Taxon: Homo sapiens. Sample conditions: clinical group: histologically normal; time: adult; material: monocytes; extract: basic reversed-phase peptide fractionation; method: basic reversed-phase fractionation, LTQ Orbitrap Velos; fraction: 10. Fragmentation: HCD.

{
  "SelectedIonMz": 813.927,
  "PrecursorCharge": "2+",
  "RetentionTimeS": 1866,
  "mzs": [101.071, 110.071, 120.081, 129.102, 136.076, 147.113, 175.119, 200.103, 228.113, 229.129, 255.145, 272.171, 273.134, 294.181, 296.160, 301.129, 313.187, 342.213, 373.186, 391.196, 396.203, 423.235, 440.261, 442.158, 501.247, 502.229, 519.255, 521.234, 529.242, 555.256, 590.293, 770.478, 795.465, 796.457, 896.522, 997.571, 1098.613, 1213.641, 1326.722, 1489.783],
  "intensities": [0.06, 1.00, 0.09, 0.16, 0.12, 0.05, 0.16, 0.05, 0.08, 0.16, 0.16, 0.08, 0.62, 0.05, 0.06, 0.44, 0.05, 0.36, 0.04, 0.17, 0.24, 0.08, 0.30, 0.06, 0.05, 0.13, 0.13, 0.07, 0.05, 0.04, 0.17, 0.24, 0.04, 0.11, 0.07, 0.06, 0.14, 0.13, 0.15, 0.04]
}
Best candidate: HYLDTTTLIEPAPR (0.99)
Molecular formula: C73H115N19O23
Theoretical neutral mass: 1625.8413 Da
Protein: Crk-like protein (CRKL, P46109)
Residues: 91-104
Neutral mass: 1625.839 Da
Peak assignments:
ion	m/z
H immonium	110.071
Y immonium	136.076
y1	175.119
y2-NH3	255.145
y2	272.171
a2	273.134
b2	301.129
b3-H2O	396.203
y4-NH3	423.235
y4	440.261
a4	501.247
b4	529.242
y7	795.465
y8	896.522
y9	997.571
y10	1098.613
y11	1213.641
y12	1326.722
y13	1489.783